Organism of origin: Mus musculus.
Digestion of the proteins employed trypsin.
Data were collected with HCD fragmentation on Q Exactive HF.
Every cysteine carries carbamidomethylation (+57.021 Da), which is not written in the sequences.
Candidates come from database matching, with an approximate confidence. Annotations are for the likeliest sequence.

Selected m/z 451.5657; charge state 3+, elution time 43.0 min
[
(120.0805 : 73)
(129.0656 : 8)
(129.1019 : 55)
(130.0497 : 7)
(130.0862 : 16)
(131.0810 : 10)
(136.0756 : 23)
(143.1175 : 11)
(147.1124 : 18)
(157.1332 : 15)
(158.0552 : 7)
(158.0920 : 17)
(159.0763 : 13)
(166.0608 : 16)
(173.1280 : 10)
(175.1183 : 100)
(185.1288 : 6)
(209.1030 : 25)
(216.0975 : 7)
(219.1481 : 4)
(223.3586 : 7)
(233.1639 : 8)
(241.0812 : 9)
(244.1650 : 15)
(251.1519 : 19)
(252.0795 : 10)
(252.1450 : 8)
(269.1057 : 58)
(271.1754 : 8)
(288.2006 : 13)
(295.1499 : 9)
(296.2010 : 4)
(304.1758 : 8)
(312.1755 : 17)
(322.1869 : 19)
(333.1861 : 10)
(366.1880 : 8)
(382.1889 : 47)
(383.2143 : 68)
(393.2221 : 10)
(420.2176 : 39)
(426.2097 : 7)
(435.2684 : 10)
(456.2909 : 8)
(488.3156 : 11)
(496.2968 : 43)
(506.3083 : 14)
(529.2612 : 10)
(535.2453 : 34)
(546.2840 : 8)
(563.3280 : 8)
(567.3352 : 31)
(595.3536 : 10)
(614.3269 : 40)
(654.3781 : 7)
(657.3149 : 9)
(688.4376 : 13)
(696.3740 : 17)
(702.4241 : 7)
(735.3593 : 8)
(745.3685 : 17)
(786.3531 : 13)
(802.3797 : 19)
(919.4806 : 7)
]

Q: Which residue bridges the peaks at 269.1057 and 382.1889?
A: The spacing of 113.0832 matches leucine or isoleucine (L/I), whose residue mass is 113.0841.

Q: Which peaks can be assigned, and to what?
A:
| m/z | ion |
|---|---|
| 175.12 | y1 |
| 312.18 | y2 |
| 383.21 | y3 |
| 496.30 | y4 |
| 567.34 | y5 |
| 696.37 | y6 |
| 269.11 | b2 |
| 382.19 | b3 |
| 529.26 | b4 |
| 657.31 | b5 |
| 786.35 | b6 |
| 158.09 | y1-17 |
| 295.15 | y2-17 |
| 366.19 | y3-17 |
| 157.13 | AI-28 internal |
| 185.13 | AI internal |
| 209.10 | AH internal |
| 322.19 | IAH internal |
| 393.22 | AIAH internal |
| 120.08 | Imm-F |

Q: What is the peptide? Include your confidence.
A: MHLFQEAIAHR (prob. 0.99)